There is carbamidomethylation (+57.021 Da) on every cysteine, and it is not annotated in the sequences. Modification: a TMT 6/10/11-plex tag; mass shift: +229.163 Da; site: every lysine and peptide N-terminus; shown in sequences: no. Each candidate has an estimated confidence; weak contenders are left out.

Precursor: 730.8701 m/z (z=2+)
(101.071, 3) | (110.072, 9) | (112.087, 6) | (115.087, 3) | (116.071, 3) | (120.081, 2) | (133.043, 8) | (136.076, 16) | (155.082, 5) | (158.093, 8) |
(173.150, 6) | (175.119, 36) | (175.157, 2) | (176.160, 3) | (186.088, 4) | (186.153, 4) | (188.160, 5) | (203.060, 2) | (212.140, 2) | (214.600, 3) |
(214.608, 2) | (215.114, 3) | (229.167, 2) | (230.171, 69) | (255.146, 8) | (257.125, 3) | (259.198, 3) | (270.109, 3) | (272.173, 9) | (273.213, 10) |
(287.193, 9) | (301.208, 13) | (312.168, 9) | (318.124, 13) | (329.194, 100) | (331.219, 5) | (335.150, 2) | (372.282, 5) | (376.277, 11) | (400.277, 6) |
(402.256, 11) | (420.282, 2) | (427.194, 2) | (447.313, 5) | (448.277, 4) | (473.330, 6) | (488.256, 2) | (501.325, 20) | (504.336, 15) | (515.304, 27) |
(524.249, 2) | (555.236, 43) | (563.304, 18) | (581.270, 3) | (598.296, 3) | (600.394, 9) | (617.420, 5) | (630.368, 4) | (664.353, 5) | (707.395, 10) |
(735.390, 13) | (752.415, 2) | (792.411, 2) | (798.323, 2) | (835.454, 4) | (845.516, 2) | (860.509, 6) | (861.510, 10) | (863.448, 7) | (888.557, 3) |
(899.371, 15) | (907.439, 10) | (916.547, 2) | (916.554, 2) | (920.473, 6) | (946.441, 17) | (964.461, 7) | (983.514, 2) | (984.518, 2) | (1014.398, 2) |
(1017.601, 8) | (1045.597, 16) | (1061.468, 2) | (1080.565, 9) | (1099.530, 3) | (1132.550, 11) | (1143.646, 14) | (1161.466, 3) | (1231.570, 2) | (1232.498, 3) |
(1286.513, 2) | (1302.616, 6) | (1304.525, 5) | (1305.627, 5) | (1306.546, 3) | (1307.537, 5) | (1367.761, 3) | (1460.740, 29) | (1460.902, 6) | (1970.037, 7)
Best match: GLDGYQGPDGPR - very strong
Monoisotopic mass: 1459.7258 Da; Error: -0.1 ppm; From protein: Collagen alpha-2(IV) chain (COL4A2, P08572); Residues: 323-334; Observed mass: 1459.726 Da; Stretches of unproven order: G4-Y5, P8-D9
Peak annotations:
mz,ion
101.071,immonium Q
112.087,immonium R-NH3
136.076,immonium Y
158.093,y1-NH3
175.119,y1
230.171,intact tag
255.146,y2-NH3
259.198,a1
270.109,GPD internal
272.173,y2
287.193,b1
312.168,y3-NH3
329.194,y3
372.282,a2
400.277,b2
427.194,y4-NH3
515.304,b3
524.249,y5-NH3
581.270,y6-NH3
598.296,y6
707.395,a5
735.390,b5
835.454,a6
863.448,b6
920.473,b7
946.441,y9
1061.468,y10
1132.550,b9
1460.740,precursor

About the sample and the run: Organism of origin: Homo sapiens. Recorded for this sample: strain: iPSC line with NKX2-1 GFP and SFTPC tdTomato reporters; material: iPSC-derived alveolar epithelial type 2 cells; genotype: doxycycline-inducible KRAS G12D in AAVS1; extract: whole proteome; tmt mix: doxycycline vs vehicle. The enzyme used for digestion was trypsin. Measured on Q Exactive HF-X. Where isotope peaks gave a fragment's charge, it was converted to its singly charged m/z.